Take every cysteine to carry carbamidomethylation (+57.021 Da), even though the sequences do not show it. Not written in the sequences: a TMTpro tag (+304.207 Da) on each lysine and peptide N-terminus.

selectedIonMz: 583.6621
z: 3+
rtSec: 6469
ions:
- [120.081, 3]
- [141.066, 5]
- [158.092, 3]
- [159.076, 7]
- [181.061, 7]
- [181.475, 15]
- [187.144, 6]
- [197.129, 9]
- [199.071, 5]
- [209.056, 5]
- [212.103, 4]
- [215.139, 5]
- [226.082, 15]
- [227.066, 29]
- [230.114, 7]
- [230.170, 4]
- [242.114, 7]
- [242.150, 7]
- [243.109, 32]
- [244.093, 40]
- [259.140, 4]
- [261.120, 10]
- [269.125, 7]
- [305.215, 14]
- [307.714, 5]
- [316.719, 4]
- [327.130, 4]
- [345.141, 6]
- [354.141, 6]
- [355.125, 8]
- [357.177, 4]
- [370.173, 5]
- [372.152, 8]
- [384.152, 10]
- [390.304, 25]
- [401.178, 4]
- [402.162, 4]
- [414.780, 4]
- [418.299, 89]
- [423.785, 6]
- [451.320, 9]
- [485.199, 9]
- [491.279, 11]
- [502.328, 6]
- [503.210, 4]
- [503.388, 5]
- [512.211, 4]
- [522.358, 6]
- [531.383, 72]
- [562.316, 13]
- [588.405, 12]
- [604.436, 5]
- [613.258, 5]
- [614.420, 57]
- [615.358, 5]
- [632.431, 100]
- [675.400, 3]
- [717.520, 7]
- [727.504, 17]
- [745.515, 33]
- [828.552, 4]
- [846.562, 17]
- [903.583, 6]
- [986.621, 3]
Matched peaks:
| m/z | ion |
|---|---|
| 261.120 | y2 |
| 418.299 | b1 |
| 531.383 | b2 |
| 632.431 | b3 |
| 745.515 | b4 |
| 846.562 | b5 |
| 903.583 | b6 |
| 243.109 | y2-H2O |
| 244.093 | y2-NH3 |
| 357.177 | y3-NH3 |
| 614.420 | b3-H2O |
| 727.504 | b4-H2O |
| 828.552 | b5-H2O |
| 986.621 | b7-H2O |
| 390.304 | a1 |
| 503.388 | a2 |
| 604.436 | a3 |
| 717.520 | a4 |
| 141.066 | int. TG-H2O |
| 159.076 | int. TG |
| 187.144 | int. IT-CO |
| 197.129 | int. IT-H2O |
| 212.103 | int. TQ-H2O |
| 215.139 | int. IT |
| 230.114 | int. TQ |
| 242.150 | int. QI |
| 327.130 | int. TQD-H2O |
| 345.141 | int. TQD |
| 372.152 | int. QDQ |
| 402.162 | int. GTQD |
| 305.215 | whole tag |
Matches: {"IITITGTQDQIQN": "high"}
PTMs: only the fixed ones
Theoretical neutral mass: 1747.9641 Da
Bonds covered: 7 of 12
Measured neutral mass: 1747.964 Da
Peptide ends: one end was not made by the enzyme

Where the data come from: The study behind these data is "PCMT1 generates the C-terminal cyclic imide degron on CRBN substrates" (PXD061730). Species listed for the study: Homo sapiens and Mus musculus. Recorded for this sample: run type: fraction series; material: hippocampus; tmt channels: wild type and Crbn knockout mice (4 each); fraction: 7. The digest was prepared with trypsin. Instrument and fragmentation method: Orbitrap Eclipse, HCD.